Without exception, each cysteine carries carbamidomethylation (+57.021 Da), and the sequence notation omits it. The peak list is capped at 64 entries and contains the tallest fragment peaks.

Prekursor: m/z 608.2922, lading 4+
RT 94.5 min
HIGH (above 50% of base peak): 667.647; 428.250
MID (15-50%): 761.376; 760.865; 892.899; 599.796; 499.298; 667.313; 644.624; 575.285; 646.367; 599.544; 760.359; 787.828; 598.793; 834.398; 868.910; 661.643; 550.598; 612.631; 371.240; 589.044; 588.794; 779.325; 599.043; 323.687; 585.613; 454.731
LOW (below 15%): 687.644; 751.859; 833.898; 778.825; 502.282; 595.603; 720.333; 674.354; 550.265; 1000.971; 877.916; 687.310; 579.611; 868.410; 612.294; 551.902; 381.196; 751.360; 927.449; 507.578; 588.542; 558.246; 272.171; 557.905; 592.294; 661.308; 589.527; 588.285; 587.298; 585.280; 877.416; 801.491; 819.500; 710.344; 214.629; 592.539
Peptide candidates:
- EATHM[+15.9949]LGHQEYSSSPLFQVPR [0.90]
Modifications: oxidation on M5 | Monoisotopic mass: 2429.1434 Da | Share of listed intensity explained: 30% | Measured neutral mass: 2429.140 Da | Order not fixed by the main ion series: E1-T3, H4-S14, P20-R21
Fragment ions: 272.17 y2, 323.69 y5++, 371.24 y3, 499.30 y4, 557.91 b15+++, 592.29 precursor-CH4SO++++, 595.60 b16+++, 644.62 b17+++, 646.37 y5, 687.31 b18+++, 687.64 b18+++ M+1, 710.34 y18+++, 720.33 b19+++, 760.87 y13-NH3++, 778.83 b14-H2O++, 779.33 b14-H2O++ M+1, 787.83 b14++, 892.90 b16++

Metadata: The sample material stems from Mus musculus. Sample details: run type: fraction series; strain: C57BL/6; material: hippocampus; extract: synaptosome fraction; treatment: DSSO cross-linking; fraction: SCX fraction 18. Protein cleavage by trypsin. Fragment spectra were generated by CID and measured on LTQ Orbitrap Elite.